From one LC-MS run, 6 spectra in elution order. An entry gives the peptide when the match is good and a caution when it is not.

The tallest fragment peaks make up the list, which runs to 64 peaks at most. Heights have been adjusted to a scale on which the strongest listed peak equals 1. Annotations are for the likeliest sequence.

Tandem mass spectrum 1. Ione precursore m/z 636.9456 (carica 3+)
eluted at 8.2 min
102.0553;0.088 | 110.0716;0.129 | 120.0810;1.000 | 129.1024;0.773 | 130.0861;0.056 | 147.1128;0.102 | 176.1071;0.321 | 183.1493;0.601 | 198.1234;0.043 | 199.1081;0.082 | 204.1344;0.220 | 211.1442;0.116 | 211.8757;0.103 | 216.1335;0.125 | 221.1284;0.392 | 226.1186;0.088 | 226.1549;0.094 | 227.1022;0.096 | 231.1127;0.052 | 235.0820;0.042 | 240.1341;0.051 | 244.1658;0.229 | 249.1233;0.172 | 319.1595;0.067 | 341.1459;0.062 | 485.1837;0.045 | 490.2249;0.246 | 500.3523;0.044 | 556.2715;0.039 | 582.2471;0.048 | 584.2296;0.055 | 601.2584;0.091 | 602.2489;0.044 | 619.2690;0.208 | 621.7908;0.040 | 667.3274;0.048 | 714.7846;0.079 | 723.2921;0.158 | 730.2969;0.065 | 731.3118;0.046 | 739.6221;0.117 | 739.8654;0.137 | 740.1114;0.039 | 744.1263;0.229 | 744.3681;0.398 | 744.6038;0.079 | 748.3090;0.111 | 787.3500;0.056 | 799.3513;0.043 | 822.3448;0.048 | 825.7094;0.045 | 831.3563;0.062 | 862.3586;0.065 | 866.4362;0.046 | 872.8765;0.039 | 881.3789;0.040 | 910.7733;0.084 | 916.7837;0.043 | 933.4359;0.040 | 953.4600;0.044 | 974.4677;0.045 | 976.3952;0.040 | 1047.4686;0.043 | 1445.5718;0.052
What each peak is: 147.1128 is y1+ +K; 204.1344 is y2+ +G; 319.1595 is y3+ +N[+0.9840]; 490.2249 is y5+ +GN; 619.2690 is y6+ +E; 748.3090 is y7+ +E; 862.3586 is y8+ +N; 976.3952 is y9+ +N; 1445.5718 is y13+; 723.2921 is y13++; 881.3789 is y16++ +TSK; 249.1233 is b2+ +FT; 933.4359 is b8+; 1047.4686 is b9+ +N; 129.1024 is y1-H2O+; 130.0861 is y1-NH3+; 601.2584 is y6-H2O+; 602.2489 is y6-NH3+; 730.2969 is y7-H2O+; 714.7846 is y13-NH3++; 822.3448 is y15-NH3++; 231.1127 is b2-H2O+; 221.1284 is a2+; 198.1234 is int. PQ-CO; 216.1335 is int. SK; 226.1186 is int. PQ; 226.1549 is int. KP; 341.1459 is int. PQD; 584.2296 is int. PQDEN; 102.0553 is imm. E; 120.0810 is imm. F
Leading candidate: FTSKPQDENNEEGNN[+0.9840]GK
Match confidence: 98%
Other possibilities: none in contention
Modifications: deamidation on N15; Formula: C77H117N23O34; Error: +0.9 ppm; Neutral mass: 1907.815 Da

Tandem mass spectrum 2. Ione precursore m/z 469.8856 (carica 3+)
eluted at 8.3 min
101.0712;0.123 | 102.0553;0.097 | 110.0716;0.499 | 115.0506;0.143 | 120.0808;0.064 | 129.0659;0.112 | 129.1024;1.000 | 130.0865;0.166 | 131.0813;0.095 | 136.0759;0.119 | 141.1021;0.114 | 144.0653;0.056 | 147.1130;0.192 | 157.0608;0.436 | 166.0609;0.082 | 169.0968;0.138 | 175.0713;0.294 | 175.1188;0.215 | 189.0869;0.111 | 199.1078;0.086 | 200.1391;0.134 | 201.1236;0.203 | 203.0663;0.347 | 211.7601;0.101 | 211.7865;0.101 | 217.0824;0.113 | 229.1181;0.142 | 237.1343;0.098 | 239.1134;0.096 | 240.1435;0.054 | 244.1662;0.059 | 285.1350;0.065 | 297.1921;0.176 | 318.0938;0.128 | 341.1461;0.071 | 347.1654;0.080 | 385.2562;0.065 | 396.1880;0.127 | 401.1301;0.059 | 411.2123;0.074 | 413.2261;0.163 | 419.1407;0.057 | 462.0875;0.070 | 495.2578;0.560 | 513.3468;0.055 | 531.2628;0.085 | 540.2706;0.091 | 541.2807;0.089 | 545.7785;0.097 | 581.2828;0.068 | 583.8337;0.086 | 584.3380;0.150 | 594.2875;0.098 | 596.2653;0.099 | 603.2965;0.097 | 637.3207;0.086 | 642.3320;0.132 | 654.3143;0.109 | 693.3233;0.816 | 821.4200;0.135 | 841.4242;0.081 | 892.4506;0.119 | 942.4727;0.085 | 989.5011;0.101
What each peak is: 147.1130 is y1+ +K; 596.2653 is y6+; 693.3233 is y7+ +P; 347.1654 is y7++; 821.4200 is y8+ +K; 411.2123 is y8++; 892.4506 is y9+ +A; 989.5011 is y10+ +P; 495.2578 is y10++; 545.7785 is y11++ +T; 603.2965 is y12++ +D; 203.0663 is b2+ +SD; 318.0938 is b3+ +D; 419.1407 is b4+ +T; 129.1024 is y1-H2O+; 130.0865 is y1-NH3+; 594.2875 is y12-H2O++; 401.1301 is b4-H2O+; 175.0713 is a2+; 297.1921 is int. PAK
Leading candidate: SDDTPAKPSSSGMK
Match confidence: 99%
Other possibilities: none in contention
Modifications: none; Formula: C56H94N16O24S; Error: +0.2 ppm; Neutral mass: 1406.635 Da

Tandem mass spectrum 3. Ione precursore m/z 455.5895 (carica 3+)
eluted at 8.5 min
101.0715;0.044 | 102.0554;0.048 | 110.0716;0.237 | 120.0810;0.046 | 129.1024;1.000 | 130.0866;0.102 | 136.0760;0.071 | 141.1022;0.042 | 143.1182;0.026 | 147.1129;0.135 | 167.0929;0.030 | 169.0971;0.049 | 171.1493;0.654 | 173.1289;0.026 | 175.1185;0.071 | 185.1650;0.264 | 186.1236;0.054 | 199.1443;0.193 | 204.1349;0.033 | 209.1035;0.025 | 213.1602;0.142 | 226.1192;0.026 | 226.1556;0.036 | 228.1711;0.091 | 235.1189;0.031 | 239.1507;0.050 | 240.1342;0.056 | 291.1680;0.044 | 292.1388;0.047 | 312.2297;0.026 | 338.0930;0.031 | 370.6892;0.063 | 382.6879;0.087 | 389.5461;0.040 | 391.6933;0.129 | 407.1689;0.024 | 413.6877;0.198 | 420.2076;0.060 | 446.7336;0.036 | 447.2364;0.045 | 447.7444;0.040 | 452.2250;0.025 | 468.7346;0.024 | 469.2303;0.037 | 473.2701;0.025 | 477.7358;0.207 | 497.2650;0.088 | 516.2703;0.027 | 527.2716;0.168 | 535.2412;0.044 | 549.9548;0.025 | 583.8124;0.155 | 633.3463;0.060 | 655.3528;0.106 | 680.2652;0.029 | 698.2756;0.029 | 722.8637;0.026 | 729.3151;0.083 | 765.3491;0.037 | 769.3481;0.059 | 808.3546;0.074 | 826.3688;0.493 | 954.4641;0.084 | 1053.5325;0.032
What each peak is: 147.1129 is y1+ +K; 291.1680 is y3+ +GS; 420.2076 is y4+ +E; 535.2412 is y5+ +D; 729.3151 is y6+ +H[+57.0215]; 826.3688 is y7+ +P; 413.6877 is y7++; 954.4641 is y8+ +K; 477.7358 is y8++; 1053.5325 is y9+ +V; 527.2716 is y9++; 583.8124 is y10++ +I; 389.5461 is y10+++; 633.3463 is y11++ +V; 199.1443 is b2+ +VV; 312.2297 is b3+ +I; 129.1024 is y1-H2O+; 130.0866 is y1-NH3+; 808.3546 is y7-H2O+; 468.7346 is y8-H2O++; 171.1493 is a2+; 185.1650 is int. VI-CO; 213.1602 is int. VI; 226.1556 is int. KP; 228.1711 is int. VK; 292.1388 is int. PH[+57.0215]; 407.1689 is int. PH[+57.0215]D; 680.2652 is int. PH[+57.0215]DEGS; 102.0554 is imm. E; 110.0716 is imm. H
Leading candidate: VVIVKPH[+57.0215]DEGSK
Match confidence: 70%
Other possibilities: anything else, probability 30%
Neutral mass: 1363.747 Da

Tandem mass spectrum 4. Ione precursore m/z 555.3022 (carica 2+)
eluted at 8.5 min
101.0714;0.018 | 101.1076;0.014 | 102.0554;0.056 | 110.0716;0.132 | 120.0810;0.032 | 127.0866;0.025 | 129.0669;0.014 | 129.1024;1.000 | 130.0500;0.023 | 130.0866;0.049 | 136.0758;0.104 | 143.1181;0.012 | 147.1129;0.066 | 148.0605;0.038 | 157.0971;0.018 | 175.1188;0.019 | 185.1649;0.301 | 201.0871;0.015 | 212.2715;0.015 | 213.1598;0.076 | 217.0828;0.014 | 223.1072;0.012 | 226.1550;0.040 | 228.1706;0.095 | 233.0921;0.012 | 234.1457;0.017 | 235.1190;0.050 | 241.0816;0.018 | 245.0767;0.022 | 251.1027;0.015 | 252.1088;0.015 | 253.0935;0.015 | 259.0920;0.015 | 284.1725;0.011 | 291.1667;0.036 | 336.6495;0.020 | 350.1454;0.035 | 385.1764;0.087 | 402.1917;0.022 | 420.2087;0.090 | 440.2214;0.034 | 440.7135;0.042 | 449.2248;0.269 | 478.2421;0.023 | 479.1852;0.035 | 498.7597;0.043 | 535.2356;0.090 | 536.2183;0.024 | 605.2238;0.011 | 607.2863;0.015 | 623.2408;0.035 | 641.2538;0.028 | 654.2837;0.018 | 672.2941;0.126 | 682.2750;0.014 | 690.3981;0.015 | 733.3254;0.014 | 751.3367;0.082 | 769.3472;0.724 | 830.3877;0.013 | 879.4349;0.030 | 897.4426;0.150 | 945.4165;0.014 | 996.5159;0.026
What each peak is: 147.1129 is y1+ +K; 234.1457 is y2+ +S; 291.1667 is y3+ +G; 420.2087 is y4+ +E; 535.2356 is y5+ +D; 672.2941 is y6+ +H; 336.6495 is y6++; 769.3472 is y7+ +P; 385.1764 is y7++; 897.4426 is y8+ +K; 449.2248 is y8++; 996.5159 is y9+ +V; 498.7597 is y9++; 213.1598 is b2+ +IV; 690.3981 is b6+; 129.1024 is y1-H2O+; 130.0866 is y1-NH3+; 654.2837 is y6-H2O+; 751.3367 is y7-H2O+; 879.4349 is y8-H2O+; 440.2214 is y8-H2O++; 440.7135 is y8-NH3++; 185.1649 is a2+; 217.0828 is int. DE-CO; 226.1550 is int. KP; 228.1706 is int. VK; 235.1190 is int. PH; 245.0767 is int. DE; 253.0935 is int. HD; 350.1454 is int. PHD; 478.2421 is int. KPHD; 479.1852 is int. PHDE; 623.2408 is int. PHDEGS; 101.1076 is imm. K; 102.0554 is imm. E; 110.0716 is imm. H
Leading candidate: IVKPHDEGSK
Match confidence: 99%
Other possibilities: none in contention
Modifications: none; Formula: C48H80N14O16; Error: +2.0 ppm; Neutral mass: 1108.590 Da

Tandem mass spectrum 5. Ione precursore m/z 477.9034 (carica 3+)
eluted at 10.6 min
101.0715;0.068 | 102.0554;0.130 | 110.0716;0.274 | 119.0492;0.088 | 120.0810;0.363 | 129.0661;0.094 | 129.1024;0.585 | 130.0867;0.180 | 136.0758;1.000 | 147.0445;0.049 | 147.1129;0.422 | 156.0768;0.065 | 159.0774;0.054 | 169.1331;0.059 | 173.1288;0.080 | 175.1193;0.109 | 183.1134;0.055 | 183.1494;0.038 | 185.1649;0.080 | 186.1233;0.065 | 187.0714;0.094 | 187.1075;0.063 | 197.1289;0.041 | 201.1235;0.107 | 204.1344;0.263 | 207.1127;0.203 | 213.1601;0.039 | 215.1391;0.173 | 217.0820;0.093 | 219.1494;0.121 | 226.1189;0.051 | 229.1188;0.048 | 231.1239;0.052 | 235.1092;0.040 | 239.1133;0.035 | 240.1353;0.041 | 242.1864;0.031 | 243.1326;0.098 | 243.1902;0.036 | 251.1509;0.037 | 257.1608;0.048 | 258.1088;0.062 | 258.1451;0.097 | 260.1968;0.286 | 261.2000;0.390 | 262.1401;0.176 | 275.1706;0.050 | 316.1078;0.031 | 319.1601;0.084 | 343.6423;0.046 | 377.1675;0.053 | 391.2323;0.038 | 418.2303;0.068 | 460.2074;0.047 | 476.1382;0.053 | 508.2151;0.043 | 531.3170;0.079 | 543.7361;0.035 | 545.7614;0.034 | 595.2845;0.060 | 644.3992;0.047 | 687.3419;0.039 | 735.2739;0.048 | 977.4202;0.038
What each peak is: 147.1129 is y1+ +K; 275.1706 is y2+ +Q; 735.2739 is y6+; 977.4202 is y8+ +NK; 545.7614 is y9++ +L; 595.2845 is y10++ +V; 243.1326 is b2+ +LE; 129.1024 is y1-H2O+; 130.0867 is y1-NH3+; 257.1608 is y2-H2O+; 258.1451 is y2-NH3+; 215.1391 is a2+; 101.0715 is imm. Q; 102.0554 is imm. E
Leading candidate: LEVLNKDDDDQK
Match confidence: 99%
Other possibilities: none in contention
Modifications: none; Formula: C59H98N16O25; Error: -0.4 ppm; Neutral mass: 1430.688 Da

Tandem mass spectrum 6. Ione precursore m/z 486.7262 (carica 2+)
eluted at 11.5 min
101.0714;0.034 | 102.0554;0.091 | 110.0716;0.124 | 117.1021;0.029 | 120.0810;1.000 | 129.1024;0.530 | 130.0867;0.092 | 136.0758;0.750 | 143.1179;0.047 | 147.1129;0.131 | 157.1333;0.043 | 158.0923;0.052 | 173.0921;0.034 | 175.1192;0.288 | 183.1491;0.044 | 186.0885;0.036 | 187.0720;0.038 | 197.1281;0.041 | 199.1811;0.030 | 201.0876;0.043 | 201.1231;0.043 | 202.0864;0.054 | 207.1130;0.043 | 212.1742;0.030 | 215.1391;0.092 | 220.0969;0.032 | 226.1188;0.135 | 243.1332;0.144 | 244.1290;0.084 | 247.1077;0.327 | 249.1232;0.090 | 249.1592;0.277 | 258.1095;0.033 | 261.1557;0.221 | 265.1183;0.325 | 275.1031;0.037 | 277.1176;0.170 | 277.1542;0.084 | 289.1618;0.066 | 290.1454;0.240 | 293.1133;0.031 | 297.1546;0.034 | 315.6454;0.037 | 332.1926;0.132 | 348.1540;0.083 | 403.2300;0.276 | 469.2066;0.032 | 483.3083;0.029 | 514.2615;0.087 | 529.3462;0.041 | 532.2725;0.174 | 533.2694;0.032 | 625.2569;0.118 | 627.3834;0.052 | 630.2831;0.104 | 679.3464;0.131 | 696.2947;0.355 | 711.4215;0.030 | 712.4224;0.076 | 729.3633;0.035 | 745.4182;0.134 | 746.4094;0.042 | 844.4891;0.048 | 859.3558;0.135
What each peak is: 175.1192 is y1+ +R; 290.1454 is y2+ +D; 625.2569 is y5+ +GYD; 696.2947 is y6+ +A; 859.3558 is y7+ +Y; 277.1542 is b2+ +IY; 158.0923 is y1-NH3+; 249.1592 is a2+; 136.0758 is imm. Y
Leading candidate: IYAGYDDR
Match confidence: 90%
Other possibilities: EYFEAANK picked at isotope +1, probability 5%
Modifications: none; Formula: C43H61N11O15; Error: +3.1 ppm; Neutral mass: 971.438 Da

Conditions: Sample species: Saccharomyces cerevisiae. Experimental condition: material: affinity-purified protein complexes from cell lysate; medium: YPD rich medium; time: grown to OD600 1.0; extract: anti-FLAG or IgG bead affinity purification, on-bead trypsin digest. The peptides result from digestion with trypsin. Run on Q Exactive HF, fragmented with HCD.